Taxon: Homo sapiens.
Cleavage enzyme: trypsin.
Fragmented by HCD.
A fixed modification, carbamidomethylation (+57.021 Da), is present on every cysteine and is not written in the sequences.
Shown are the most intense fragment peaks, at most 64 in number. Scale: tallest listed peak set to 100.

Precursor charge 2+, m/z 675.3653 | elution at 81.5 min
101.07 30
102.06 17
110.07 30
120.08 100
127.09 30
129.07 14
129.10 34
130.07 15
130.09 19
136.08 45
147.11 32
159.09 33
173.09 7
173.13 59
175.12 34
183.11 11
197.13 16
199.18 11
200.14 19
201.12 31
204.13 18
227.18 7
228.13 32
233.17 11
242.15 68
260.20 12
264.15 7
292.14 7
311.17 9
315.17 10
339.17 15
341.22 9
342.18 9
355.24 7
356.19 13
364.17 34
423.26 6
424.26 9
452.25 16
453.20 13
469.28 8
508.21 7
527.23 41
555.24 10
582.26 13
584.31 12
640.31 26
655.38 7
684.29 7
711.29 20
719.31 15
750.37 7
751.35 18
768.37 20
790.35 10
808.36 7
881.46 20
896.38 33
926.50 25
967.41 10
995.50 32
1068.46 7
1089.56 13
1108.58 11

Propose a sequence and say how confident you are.
GALLNLQIYCGK (99%)

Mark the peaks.
101.07  a2
129.07  b2
129.10  y1-H2O
130.09  y1-NH3
136.08  imm(Y)
147.11  y1
204.13  y2
242.15  b3
341.22  int. LLN
355.24  b4
356.19  int. NLQ
364.17  y3
452.25  b5-NH3
469.28  b5
527.23  y4
640.31  y5
751.35  y6-NH3
768.37  y6
881.46  y7
995.50  y8
1108.58  y9
Likely interfering peptide: TVNLNLWDTAGQEEYDR/3 at m/z 675.32, with y1 175.12, b2 201.12, b3 315.17, b6 655.38, y5 711.29, y7 896.38, y8 967.41, y9 1068.46